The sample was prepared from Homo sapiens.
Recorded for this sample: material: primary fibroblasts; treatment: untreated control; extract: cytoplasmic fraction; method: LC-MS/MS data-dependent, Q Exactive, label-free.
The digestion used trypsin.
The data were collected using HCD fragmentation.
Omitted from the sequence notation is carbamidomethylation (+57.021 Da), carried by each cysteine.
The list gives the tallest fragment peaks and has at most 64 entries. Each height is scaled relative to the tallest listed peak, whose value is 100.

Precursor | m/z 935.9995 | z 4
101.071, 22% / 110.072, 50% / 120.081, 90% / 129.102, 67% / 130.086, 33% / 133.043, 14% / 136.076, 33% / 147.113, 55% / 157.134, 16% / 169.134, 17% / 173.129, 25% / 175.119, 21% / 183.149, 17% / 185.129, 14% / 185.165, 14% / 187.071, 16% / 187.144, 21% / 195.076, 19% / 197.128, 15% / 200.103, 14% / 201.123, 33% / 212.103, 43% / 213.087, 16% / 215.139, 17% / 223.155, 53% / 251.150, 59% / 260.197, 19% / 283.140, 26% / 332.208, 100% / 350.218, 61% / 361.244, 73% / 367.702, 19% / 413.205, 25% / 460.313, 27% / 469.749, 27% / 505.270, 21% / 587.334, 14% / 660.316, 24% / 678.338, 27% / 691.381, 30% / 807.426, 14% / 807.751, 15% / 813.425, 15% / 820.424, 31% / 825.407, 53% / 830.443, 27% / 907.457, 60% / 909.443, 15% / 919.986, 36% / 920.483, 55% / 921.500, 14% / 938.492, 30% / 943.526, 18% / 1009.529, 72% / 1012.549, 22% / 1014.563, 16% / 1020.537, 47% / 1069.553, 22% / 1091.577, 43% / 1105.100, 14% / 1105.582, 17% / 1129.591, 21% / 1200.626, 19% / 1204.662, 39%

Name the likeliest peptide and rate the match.
HIVPACFLAPLKQTFDLADAQTVLALSECAVTLK
Assignment confidence: almost certain, 99%

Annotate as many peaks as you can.
147.113	y(1)
260.197	y(2)
361.244	y(3)
460.313	y(4)
691.381	y(6)
820.424	y(7)
907.457	y(8)
1020.537	y(9)
1091.577	y(10)
1204.662	y(11)
251.150	b(2)
350.218	b(3)
678.338	b(6)
825.407	b(7)
413.205	b(7)++
938.492	b(8)
469.749	b(8)++
1009.529	b(9)
505.270	b(9)++
919.986	b(16)++
1069.553	b(19)++
813.425	b(22)+++
129.102	y(1)-H2O
130.086	y(1)-NH3
332.208	b(3)-H2O
920.483	b(8)-H2O
223.155	a(2)
157.134	internal-LA-CO
169.134	internal-VP-CO
173.129	internal-TV-CO
185.129	internal-LA
187.071	internal-AD
187.144	internal-TL-CO
197.128	internal-VP
200.103	internal-AQ
201.123	internal-TV
215.139	internal-TL
660.316	internal-PACFLA
101.071	Imm-Q
110.072	Imm-H
120.081	Imm-F
133.043	Imm-C(cam)

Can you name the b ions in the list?
b2, b3, b6, b7, b8, b9, b16, b19 and b22.

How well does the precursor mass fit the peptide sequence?
That is an error of +0.2 ppm, since the calculated m/z is 935.9993.